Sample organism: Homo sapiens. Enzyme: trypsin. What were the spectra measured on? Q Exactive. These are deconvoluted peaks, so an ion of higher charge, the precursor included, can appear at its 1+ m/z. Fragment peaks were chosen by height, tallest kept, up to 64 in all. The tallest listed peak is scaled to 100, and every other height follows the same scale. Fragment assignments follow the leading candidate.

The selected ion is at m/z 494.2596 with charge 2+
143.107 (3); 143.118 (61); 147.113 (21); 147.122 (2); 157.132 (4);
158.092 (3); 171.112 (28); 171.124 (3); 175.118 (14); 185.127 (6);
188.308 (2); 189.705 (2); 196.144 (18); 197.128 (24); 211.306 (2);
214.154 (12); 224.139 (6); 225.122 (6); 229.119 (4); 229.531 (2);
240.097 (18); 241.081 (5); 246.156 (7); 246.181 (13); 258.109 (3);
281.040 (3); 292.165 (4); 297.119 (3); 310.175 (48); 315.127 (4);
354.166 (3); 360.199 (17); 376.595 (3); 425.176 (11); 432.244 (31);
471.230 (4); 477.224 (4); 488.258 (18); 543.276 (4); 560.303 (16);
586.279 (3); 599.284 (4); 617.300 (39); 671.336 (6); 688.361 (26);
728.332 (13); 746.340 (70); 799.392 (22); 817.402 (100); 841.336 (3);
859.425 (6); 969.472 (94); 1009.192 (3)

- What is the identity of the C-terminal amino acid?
  Lysine (K)

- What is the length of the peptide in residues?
  The peptide is 9 residues long.

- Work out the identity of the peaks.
  147.113 -> y1 +K, 246.181 -> y2 +V, 432.244 -> y4 +GE, 560.303 -> y5 +Q, 688.361 -> y6 +Q, 817.402 -> y7 +E, 171.112 -> b2 +AV, 543.276 -> y5-NH3, 671.336 -> y6-NH3, 799.392 -> y7-H2O, 143.118 -> a2, 297.119 -> internal QGE-H2O, 315.127 -> internal QGE

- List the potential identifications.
  #1 AVEQQGEVK - 99%

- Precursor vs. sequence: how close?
  Error +1.4 ppm vs. calculated m/z 494.2589.